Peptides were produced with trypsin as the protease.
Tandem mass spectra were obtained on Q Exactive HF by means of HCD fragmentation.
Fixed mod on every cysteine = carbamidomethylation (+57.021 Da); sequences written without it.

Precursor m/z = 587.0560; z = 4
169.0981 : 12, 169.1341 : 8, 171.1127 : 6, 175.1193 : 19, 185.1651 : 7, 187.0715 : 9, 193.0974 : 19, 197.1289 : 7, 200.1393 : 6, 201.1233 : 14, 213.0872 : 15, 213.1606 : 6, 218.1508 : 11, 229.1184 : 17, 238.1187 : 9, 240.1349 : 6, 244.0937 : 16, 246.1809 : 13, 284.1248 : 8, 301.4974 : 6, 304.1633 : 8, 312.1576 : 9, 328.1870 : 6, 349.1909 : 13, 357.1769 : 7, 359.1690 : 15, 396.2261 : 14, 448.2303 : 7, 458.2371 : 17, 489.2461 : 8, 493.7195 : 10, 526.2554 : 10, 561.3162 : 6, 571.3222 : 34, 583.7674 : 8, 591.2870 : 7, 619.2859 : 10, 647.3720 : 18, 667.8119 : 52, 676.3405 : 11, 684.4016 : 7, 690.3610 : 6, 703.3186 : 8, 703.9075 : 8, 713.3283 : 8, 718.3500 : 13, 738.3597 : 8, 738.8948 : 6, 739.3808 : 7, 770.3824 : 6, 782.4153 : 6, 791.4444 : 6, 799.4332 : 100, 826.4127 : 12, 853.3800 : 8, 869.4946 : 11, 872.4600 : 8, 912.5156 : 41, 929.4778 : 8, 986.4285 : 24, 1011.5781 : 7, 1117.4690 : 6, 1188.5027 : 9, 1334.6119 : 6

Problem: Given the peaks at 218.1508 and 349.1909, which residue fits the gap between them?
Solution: The match is methionine (M): gap 131.0401, residue mass 131.0405.

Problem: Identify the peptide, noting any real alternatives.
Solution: RSDVLLDLVPADGNRPYDMAK (high, 99%)

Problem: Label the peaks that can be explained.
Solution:
ion	m/z
y2	218.15
y3	349.19
y9^2	526.26
y10^2	583.77
y11^2	619.29
y12	1334.61
y12^2	667.81
b3	359.17
b4	458.24
b5	571.32
b6	684.40
b7	799.43
b8	912.52
b9	1011.58
y2-H2O	200.14
y2-NH3	201.12
b7-NH3	782.42
internal-PA	169.10
internal-VP-CO	169.13
internal-VL-CO	185.17
internal-AD	187.07
internal-VP	197.13
internal-VL	213.16
internal-LD	229.12
internal-ADG	244.09
internal-PAD	284.12
internal-DVL	328.19

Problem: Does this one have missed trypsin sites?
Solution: 1; cleavage was missed after R1.

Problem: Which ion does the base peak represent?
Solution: m/z: 799.4332 | Ion: b7 | Description: the first 7 residues (RSDVLLD), charge 1+

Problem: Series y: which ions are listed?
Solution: y2, y3, y9, y10, y11 and y12.